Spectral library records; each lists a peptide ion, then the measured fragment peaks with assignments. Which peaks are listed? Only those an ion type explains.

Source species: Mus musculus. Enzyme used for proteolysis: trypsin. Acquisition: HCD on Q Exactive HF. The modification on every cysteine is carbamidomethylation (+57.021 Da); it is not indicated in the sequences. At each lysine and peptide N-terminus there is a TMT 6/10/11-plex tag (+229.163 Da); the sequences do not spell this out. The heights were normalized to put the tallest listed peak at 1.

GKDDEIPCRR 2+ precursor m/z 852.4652
157.108,0.05 = y1-18
158.092,0.06 = y1-17
175.119,1.00 = y1
230.096,0.03 = PC-28 internal
230.170,0.27 = cleaved tag
258.090,0.05 = PC internal
331.220,0.04 = y2
414.191,0.05 = PCR internal
571.278,0.06 = y4-17
588.304,0.04 = y4
616.455,0.04 = a2
644.450,0.05 = b2
701.388,0.03 = y5
759.477,0.21 = b3
813.403,0.05 = y6-17
830.430,0.04 = y6
843.955,0.08 = parent-17^2+
874.504,0.39 = b4
928.431,0.06 = y7-17
945.458,0.05 = y7
975.550,0.09 = a5
1003.547,0.23 = b5
1088.635,0.08 = a6
1116.630,0.15 = b6
Posterior probability: 99%

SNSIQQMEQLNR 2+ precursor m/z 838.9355
158.093,0.17 = y1-17
175.119,0.65 = y1
230.170,1.00 = cleaved tag
240.098,0.23 = EQ-18 internal
242.150,0.04 = IQ internal
257.125,0.14 = QQ internal
258.109,0.10 = EQ internal
261.091,0.10 = ME internal
272.135,0.26 = y2-17
289.162,0.11 = y2
289.207,0.21 = a1
317.202,0.28 = b1
371.139,0.13 = QME-18 internal
388.166,0.05 = QQM internal
389.149,0.14 = QME internal
402.246,0.14 = y3
431.245,0.24 = b2
490.282,0.31 = a3
500.267,0.12 = b3-18
513.278,0.09 = y4-17
517.208,0.09 = QQME internal
518.277,0.59 = b3
530.305,0.37 = y4
603.366,0.23 = a4
631.362,0.45 = b4
659.348,0.05 = y5
731.426,0.05 = a5
759.420,0.41 = b5
790.388,0.04 = y6
830.420,0.05 = parent-17^2+
870.449,0.04 = b6-17
887.480,0.33 = b6
918.445,0.11 = y7
1018.518,0.10 = b7
1029.478,0.09 = y8-17
1046.502,0.16 = y8
1147.559,0.15 = b8
1159.586,0.05 = y9
1246.620,0.11 = y10
1360.666,0.08 = y11
Posterior probability: 99%

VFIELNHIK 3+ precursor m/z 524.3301
120.081,0.13 = immonium F
223.156,0.11 = HI-28 internal
224.114,0.04 = NH-28 internal
230.170,0.56 = cleaved tag
233.165,0.05 = FI-28 internal
251.150,0.01 = HI internal
252.109,0.08 = NH internal
261.160,0.04 = FI internal
301.244,0.16 = a1
313.713,0.05 = y3^2+
329.238,0.40 = b1
359.249,0.01 = y1-17
370.734,0.01 = y4^2+
376.275,1.00 = y1
390.202,0.03 = FIE internal
448.312,0.07 = a2
476.307,0.58 = b2
489.360,0.60 = y2
561.397,0.10 = a3
589.391,0.38 = b3
626.420,0.11 = y3
690.439,0.09 = a4
718.434,0.62 = b4
740.462,0.05 = y4
803.522,0.02 = a5
831.518,0.14 = b5
917.565,0.03 = a6
945.560,0.13 = b6
Posterior probability: 99%

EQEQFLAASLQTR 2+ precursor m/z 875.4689
120.081,0.39 = immonium F
158.092,0.23 = y1-17
175.119,0.55 = y1
212.103,0.08 = QT-18 internal
230.114,0.14 = QT internal
230.171,1.00 = cleaved tag
233.165,0.04 = FL-28 internal
240.098,0.06 = QE-18 internal
242.150,0.05 = LQ internal
258.109,0.21 = QE internal
259.140,0.06 = y2-17
261.160,0.05 = FL internal
276.167,0.09 = y2
331.218,0.36 = a1
359.212,0.42 = b1
387.198,0.07 = y3-17
459.277,0.15 = a2
487.272,0.22 = b2
517.310,0.06 = y4
588.319,0.07 = a3
604.342,0.09 = y5
616.315,0.33 = b3
675.379,0.08 = y6
716.380,0.04 = a4
744.373,0.70 = b4
746.416,0.19 = y7
859.499,0.22 = y8
863.446,0.08 = a5
891.443,0.60 = b5
1004.524,0.21 = b6
1006.567,0.26 = y9
1075.566,0.14 = b7
1118.602,0.05 = a8
1134.627,0.17 = y10
1146.598,0.07 = b8
1233.629,0.05 = b9
1263.670,0.07 = y11
1391.725,0.19 = y12
Posterior probability: 99%

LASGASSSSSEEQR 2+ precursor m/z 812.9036
158.092,0.11 = y1-17
175.119,0.33 = y1
230.170,1.00 = cleaved tag
285.167,0.02 = y2-18
286.151,0.11 = y2-17
303.178,0.44 = y2
315.259,0.29 = a1
343.254,0.37 = b1
386.297,0.08 = a2
414.210,0.02 = y3-18
414.291,0.17 = b2
432.220,0.13 = y3
501.323,0.13 = b3
558.345,0.13 = b4
561.263,0.02 = y4
601.387,0.07 = a5
629.383,0.12 = b5
648.295,0.02 = y5
716.413,0.09 = b6
803.446,0.06 = b7
822.356,0.03 = y7
872.467,0.03 = b8-18
890.478,0.05 = b8
959.496,0.05 = b9-18
977.508,0.03 = b9
996.422,0.03 = y9
1046.531,0.02 = b10-18
1124.477,0.06 = y11
1165.587,0.02 = a11
1193.585,0.03 = b11
1211.511,0.12 = y12
1264.537,0.03 = y13-18
1282.551,0.16 = y13
Posterior probability: 99%

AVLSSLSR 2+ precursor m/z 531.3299
158.092,0.42 = y1-17
175.119,0.62 = y1
230.170,1.00 = cleaved tag
245.124,0.25 = y2-17
262.151,0.10 = y2
273.212,0.20 = a1
301.207,0.26 = b1
372.281,0.04 = a2
375.235,0.05 = y3
400.276,0.36 = b2
513.360,0.23 = b3
549.299,0.05 = y5
582.381,0.09 = b4-18
600.392,0.28 = b4
659.429,0.05 = a5
662.383,0.10 = y6
669.413,0.23 = b5-18
687.424,0.31 = b5
761.450,0.14 = y7
800.509,0.04 = b6
Posterior probability: 99%